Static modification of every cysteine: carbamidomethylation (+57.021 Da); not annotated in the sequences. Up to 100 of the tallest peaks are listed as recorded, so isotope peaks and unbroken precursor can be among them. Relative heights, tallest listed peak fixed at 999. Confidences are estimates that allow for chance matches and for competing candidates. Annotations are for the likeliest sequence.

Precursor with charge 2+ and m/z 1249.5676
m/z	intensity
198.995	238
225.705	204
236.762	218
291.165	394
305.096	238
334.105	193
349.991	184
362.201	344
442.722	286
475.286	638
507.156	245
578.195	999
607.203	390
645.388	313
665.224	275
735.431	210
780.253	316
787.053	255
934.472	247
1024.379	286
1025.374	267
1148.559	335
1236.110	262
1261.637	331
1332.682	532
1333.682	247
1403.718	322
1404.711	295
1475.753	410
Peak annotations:
291.165 → y3
305.096 → b2
334.105 → int MSD
362.201 → y4
475.286 → y5
507.156 → b4
578.195 → b5
645.388 → y7
665.224 → b6
780.253 → b7
1024.379 → b9
1025.374 → b9 iso1
1148.559 → y11
1261.637 → y12
1332.682 → y13
1333.682 → y13 iso1
1403.718 → y14
1404.711 → y14 iso1
Best hit: (ac)-MMSDASDMLAAALEQMDGIIAGSK
Conf.: 99%
Calculated mass: 2497.1209 Da | Precursor error: -0.1 ppm | Matched intensity: 69% | Bond coverage: 14 of 23

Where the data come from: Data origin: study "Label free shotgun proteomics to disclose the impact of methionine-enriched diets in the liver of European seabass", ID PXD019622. The biological source of the sample is Dicentrarchus labrax. Sample details: material: liver; time: 85 days of feeding. Proteolysis: trypsin. Acquisition was done on Q Exactive.